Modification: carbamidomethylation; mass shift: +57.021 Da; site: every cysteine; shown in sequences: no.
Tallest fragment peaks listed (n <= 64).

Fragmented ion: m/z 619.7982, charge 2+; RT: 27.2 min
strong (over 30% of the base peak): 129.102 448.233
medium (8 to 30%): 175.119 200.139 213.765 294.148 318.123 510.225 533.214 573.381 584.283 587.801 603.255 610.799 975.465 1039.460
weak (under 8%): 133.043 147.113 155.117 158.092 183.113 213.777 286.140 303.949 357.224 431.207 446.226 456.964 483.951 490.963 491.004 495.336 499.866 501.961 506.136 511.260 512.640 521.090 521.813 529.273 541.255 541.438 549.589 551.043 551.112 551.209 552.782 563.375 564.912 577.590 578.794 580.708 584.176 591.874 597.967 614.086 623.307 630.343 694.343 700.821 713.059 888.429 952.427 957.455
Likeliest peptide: AKSEEALSEM(ox)K
Confidence: 99%
Modifications: oxidation on M10
Formula: C50H87N13O21S
Error: -3.4 ppm
Intensity explained: 41%
Bond coverage: 8 of 10
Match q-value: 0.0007
Order taken from the database: S8-E9
Identified fragments:
ion	m/z
y1-H2O	129.102
b2	200.139
y9-CH4SO	975.465
y9	1039.460
precursor-CH4SO^2+	587.801
y4	510.225
precursor-H2O^2+	610.799
y10^2+	584.283
y2	294.148
y8	952.427
y1	147.113
y6-CH4SO	630.343
b2-NH3	183.113
y4-CH4SO	446.226
y6	694.343
y5	623.307
y8-CH4SO	888.429

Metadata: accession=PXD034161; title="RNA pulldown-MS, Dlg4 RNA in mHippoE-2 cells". Biological source: Mus musculus. Sample conditions: strain: mHippoE-2; material: hippocampal cell line lysate; extract: RNA pulldown, streptavidin-agarose, biotin elution. The sample was digested using trypsin. Spectrometer: Q Exactive HF.